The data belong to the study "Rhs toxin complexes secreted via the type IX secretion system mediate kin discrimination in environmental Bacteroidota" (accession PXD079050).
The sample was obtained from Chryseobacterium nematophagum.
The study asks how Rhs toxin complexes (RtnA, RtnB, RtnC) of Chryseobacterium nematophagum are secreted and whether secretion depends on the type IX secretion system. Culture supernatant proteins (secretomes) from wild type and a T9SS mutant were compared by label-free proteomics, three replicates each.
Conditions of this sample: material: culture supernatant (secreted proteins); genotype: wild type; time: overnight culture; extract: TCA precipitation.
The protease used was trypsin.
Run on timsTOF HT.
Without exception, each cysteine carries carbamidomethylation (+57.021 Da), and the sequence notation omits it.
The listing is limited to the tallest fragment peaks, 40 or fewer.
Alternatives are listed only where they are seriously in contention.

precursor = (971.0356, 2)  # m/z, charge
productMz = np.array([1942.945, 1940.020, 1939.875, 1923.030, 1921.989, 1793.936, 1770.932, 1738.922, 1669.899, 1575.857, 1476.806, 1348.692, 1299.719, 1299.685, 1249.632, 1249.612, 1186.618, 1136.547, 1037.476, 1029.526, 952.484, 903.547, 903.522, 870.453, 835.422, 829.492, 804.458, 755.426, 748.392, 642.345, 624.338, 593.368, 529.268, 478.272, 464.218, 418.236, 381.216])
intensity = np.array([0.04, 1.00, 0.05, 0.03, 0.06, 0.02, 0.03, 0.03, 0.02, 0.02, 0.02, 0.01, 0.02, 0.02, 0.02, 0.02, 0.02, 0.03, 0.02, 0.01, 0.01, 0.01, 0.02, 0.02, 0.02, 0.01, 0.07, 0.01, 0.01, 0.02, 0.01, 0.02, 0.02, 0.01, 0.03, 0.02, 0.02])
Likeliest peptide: GITEQILDQNHVLVYAK - 90%
Molecular formula: C87H141N23O27
Calculated mass: 1940.0367 Da
Precursor mass error: +10.3 ppm
Bonds covered: 10 of 16
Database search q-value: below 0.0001
From protein: UDP-N-acetylenolpyruvoylglucosamine reductase (murB, A0A3M7LA59)
Location: 71-87
Observed mass: 1940.057 Da
Residues whose order the peaks leave open: G1-I2, E4-Q5, Q9-N10, L13-V14, Y15-K17
Ion assignments: 381.216: y3+ | 593.368: y5+ | 829.492: y7+ | 1186.618: y10+ | 1299.719: y11+ | 1669.899: y14+ | 1770.932: y15+ | 529.268: b5+ | 642.345: b6+ | 755.426: b7+ | 870.453: b8+ | 1249.612: b11+ | 1348.692: b12+ | 624.338: b6-H2O+
Looks chimeric with: NSYVVKIVSDSGETVNTK/2 at m/z 970.51, with 804.458: b7+ | 1037.476: y10+ | 1136.547: y11+ | 1249.632: y12+ | 1575.857: y15+ | 1738.922: y16+